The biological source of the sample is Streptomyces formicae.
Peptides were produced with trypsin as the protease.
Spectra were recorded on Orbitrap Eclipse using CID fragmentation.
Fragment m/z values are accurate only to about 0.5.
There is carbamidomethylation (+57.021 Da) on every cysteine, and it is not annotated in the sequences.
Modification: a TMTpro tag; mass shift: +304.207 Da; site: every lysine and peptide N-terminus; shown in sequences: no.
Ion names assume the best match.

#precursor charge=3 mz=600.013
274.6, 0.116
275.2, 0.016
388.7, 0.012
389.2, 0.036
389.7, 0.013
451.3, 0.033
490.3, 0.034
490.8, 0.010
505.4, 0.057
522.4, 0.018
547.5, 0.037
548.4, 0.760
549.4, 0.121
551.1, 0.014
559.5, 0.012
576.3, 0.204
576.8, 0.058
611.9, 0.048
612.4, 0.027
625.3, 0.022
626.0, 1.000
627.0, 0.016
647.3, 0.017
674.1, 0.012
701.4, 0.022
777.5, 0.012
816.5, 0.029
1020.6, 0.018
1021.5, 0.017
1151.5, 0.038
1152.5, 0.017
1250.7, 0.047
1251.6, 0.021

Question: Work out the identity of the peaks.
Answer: 274.6 y2 2+, 451.3 y1, 490.3 b6 2+, 505.4 b2, 548.4 y2, 576.3 b8 2+, 626.0 b9 2+, 701.4 b4, 816.5 b5, 1151.5 b8, 1152.5 b8 isotope, 1250.7 b9, 1251.6 b9 isotope

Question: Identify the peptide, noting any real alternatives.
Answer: {"TVPVDYDGVPK": 0.99}

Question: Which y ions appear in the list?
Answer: y1 and y2.

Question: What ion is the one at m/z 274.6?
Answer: Peak m/z 274.6 -> y2 2+: the last 2 residues (PK), charge 2+.

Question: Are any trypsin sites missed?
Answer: None were missed.

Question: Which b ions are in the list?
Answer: b2, b4, b5, b6, b8 and b9.